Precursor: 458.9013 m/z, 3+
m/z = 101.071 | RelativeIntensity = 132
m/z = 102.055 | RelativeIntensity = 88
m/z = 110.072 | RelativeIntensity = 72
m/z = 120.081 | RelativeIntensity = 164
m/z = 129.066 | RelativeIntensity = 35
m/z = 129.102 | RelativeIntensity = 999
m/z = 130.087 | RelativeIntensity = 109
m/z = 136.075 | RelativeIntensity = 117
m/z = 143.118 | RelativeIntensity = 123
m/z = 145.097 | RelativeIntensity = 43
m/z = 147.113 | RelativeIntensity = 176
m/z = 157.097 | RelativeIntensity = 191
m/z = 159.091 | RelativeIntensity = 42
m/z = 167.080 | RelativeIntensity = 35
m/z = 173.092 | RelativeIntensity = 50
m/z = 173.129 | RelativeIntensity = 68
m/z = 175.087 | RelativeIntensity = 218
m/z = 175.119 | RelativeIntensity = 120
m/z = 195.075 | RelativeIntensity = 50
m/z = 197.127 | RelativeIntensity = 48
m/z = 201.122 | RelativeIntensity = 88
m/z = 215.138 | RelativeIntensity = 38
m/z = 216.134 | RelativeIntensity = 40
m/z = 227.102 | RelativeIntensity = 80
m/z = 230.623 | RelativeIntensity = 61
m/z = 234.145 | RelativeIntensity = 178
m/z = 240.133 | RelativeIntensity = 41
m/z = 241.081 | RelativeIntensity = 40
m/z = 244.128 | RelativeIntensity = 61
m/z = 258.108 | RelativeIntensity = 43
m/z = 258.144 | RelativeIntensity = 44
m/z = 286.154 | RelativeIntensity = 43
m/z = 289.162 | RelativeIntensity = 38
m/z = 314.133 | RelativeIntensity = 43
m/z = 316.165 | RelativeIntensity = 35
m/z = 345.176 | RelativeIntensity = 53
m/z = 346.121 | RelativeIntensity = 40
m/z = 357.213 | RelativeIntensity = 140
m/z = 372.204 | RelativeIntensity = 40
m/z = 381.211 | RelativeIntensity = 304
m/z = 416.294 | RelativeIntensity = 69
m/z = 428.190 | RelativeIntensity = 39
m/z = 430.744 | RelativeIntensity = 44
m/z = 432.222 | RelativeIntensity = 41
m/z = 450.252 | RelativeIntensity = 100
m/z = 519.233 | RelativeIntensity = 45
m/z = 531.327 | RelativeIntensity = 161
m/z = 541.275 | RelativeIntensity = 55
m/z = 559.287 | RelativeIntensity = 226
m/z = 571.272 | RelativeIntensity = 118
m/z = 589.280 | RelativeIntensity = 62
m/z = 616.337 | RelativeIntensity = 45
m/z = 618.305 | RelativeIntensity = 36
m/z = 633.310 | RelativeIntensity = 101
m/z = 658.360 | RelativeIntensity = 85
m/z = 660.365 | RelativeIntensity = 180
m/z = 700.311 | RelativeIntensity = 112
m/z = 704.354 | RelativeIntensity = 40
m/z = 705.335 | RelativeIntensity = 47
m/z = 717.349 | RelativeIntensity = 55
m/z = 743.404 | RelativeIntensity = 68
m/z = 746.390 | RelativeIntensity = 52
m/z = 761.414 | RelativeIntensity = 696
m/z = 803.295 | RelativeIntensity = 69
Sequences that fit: {"KDIW[Oxidation]VQEPESK": "90%"}
Elemental formula: C61H95N15O21
Theoretical neutral mass: 1373.6827 Da
Mass error: -0.5 ppm
Explained intensity: 43%
Backbone bonds with an ion: 8 of 10
Measured neutral mass: 1373.682 Da
Marked peaks: 101.071 imm Q, 102.055 imm E, 129.102 y1-H2O, 130.087 y1-NH3, 147.113 y1, 159.091 imm W, 173.092 y3-H2O(2+), 216.134 a2, 227.102 b2-NH3, 230.623 y4(2+), 234.145 y2, 244.128 b2, 314.133 PES internal, 345.176 y3-H2O, 357.213 b3, 541.275 b4-H2O, 559.287 b4, 571.272 b9(2+), 589.280 y5, 658.360 b5, 700.311 y6-NH3, 717.349 y6

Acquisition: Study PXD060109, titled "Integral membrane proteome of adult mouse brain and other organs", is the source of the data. The sample was obtained from Mus musculus. Sample details: genotype: wild type; material: intestine; extract: integral membrane fraction (carbonate-extracted); time: adult. The peptides result from digestion with trypsin.